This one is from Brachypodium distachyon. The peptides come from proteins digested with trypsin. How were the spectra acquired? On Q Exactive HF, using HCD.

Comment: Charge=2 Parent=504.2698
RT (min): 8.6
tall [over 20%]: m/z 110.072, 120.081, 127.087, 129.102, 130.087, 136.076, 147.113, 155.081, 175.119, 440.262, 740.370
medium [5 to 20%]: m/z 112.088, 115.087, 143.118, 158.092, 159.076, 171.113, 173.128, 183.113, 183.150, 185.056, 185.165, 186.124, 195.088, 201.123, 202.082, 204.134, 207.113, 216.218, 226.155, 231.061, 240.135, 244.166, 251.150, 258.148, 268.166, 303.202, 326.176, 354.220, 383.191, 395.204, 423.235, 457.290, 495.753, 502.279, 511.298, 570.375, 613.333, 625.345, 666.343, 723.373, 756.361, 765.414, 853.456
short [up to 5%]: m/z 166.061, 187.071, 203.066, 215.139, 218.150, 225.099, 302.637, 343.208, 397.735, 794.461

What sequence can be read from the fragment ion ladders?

The uncharged mass of the precursor at m/z 504.2698 (2+) is 1006.525 Da.

Stepping through the y ions from the C-terminus, beginning from water plus a proton (19.018):
y1 175.119: +156.101 = R
y3 343.208: +168.089 = possibly A + P
y4 440.262: +97.054 = P
y5 511.298: +71.036 = A
y6 625.345: +114.047 = N
y7 740.370: +115.025 = D
y8 853.456: +113.086 = L/I
Subtract the last y ion from the whole peptide (MH+): 154.08 = possibly G + P

Series: b; read from: N-terminus; start: a proton (1.007):
b2 155.081: +154.074 = possibly G + P
b3 268.166: +113.085 = L/I
b4 383.191: +115.025 = D

From these steps alone: {154.074}LDNAP{168.089}R. Leu and Ile weigh the same, so both are written L.

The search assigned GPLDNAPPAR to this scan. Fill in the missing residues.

GP accounts for the 154.074 gap (calc. 154.074).
PA accounts for the 168.089 gap (calc. 168.090).
The peptide's calculated mass is 1006.520 Da.

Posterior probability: 99%
Interpreted peaks: 112.088 [R-NH3 immonium] | 127.087 [a2] | 155.081 [b2] | 158.092 [y1-NH3] | 175.119 [y1] | 268.166 [b3] | 343.208 [y3] | 383.191 [b4] | 423.235 [y4-NH3] | 440.262 [y4] | 495.753 [precursor-NH3(2+)] | 511.298 [y5] | 625.345 [y6] | 740.370 [y7] | 853.456 [y8]